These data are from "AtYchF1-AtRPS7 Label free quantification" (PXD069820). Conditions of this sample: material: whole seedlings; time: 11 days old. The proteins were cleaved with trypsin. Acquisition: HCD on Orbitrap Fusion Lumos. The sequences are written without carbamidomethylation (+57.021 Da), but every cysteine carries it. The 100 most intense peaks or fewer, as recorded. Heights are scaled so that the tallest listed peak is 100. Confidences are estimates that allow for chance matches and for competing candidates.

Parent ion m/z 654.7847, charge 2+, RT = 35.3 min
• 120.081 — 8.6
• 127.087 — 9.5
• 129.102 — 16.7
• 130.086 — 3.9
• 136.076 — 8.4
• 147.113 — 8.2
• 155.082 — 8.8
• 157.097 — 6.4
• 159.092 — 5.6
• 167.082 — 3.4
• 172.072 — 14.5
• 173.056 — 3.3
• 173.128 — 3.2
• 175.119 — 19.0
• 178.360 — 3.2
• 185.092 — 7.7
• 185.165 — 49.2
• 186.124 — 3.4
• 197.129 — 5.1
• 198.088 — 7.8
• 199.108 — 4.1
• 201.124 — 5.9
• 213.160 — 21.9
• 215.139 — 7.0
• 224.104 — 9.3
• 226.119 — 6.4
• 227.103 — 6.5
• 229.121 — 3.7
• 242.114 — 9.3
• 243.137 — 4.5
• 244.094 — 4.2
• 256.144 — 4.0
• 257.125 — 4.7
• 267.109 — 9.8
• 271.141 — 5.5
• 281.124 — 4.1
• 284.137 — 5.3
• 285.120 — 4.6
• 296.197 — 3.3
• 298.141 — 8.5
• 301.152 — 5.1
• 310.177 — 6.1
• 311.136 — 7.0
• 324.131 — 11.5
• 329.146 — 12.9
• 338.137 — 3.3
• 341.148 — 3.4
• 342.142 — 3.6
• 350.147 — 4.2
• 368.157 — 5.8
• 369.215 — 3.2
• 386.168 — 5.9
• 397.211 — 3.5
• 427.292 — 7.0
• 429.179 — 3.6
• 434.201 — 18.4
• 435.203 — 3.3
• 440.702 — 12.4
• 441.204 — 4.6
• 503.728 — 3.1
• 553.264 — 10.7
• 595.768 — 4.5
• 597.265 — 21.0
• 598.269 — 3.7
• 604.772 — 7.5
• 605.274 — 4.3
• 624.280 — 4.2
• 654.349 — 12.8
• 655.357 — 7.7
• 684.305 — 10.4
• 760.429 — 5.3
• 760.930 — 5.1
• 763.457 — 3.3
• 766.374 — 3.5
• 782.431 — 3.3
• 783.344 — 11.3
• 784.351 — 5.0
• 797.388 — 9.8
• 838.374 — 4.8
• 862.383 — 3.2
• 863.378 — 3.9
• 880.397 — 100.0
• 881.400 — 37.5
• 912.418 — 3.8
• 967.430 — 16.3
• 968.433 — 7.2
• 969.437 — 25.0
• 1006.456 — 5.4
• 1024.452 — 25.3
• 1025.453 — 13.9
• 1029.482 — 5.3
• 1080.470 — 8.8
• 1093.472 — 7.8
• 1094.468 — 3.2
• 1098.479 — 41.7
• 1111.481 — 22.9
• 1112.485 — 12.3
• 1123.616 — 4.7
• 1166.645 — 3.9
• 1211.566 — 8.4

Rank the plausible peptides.
#1 [Carbamyl]-GPSGSPWYGSDR 0.85

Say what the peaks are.
175.119: y1, 434.201: y4, 597.265: y5, 783.344: y6, 880.397: y7, 440.702: y7²⁺, 967.430: y8, 1024.452: y9, 1111.481: y10, 604.772: y11²⁺, 198.088: b2, 285.120: b3, 342.142: b4, 862.383: y7-H2O, 863.378: y7-NH3, 503.728: y9-H2O²⁺, 1093.472: y10-H2O, 595.768: y11-H2O²⁺, 267.109: b3-H2O, 324.131: b4-H2O, 257.125: a3, 224.104: internal PSG-H2O, 242.114: internal PSG, 329.146: internal PSGS, 136.076: immonium Y, 159.092: immonium W, 435.203: y4 iso1, 441.204: y7²⁺ iso1, 598.269: y5 iso1, 605.274: y11²⁺ iso1, 784.351: y6 iso1, 881.400: y7 iso1, 968.433: y8 iso1, 1025.453: y9 iso1, 1094.468: y10-H2O iso1, 1112.485: y10 iso1

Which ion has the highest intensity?
mz=880.397; ion=y7; description=the last 7 residues (PWYGSDR), charge 1+

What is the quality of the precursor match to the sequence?
The calculated m/z equals 654.7838; accordingly, the error equals +1.4 ppm.